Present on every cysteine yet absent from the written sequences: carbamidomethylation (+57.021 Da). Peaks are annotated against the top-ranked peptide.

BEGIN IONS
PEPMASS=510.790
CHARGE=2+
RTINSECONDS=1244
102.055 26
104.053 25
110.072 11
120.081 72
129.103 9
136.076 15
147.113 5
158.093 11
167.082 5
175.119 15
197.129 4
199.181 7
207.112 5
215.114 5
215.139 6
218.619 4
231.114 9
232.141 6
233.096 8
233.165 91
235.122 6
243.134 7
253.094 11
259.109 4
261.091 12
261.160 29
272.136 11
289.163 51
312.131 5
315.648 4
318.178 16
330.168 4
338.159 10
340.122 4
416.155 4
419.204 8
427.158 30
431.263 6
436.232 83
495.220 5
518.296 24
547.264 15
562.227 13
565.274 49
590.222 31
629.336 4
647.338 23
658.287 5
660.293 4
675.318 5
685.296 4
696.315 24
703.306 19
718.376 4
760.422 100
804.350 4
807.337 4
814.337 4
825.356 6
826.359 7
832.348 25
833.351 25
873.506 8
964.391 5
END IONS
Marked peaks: y1 at 147.113, y3 at 318.178, y4 at 431.263, y5 at 518.296, y6 at 647.338, y8 at 873.506, b2 at 261.160, b7 at 760.422, y1-H2O at 129.103, a2 at 233.165, int LES at 330.168, immonium E at 102.055, immonium F at 120.081
Best candidate: FILESIGNK (confidence 99%)
Share of listed intensity explained: 39%
Backbone bonds with an ion: 8 of 8
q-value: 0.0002
Protein match: Uncharacterized protein (VC_A0405, Q9KMF5)
Location: 91-99
Order taken from the database: none
Likely co-fragmented peptide: SSHDYLEMEFGGR [z=3] - y1 at 175.119, y2 at 232.141, y3 at 289.163, b3 at 312.131, b4 at 427.158, y4 at 436.232, y5 at 565.274, b5 at 590.222, y6 at 696.315, b6 at 703.306, y7 at 825.356, b7 at 832.348

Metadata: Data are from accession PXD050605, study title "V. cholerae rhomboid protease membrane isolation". Source organism: Vibrio cholerae O1 biovar El Tor str. N16961. Recorded for this sample: strain: N16961; material: membrane fraction; fraction: gel band 10. Proteins were subjected to digestion with trypsin. Analysis was carried out on Orbitrap Fusion Lumos.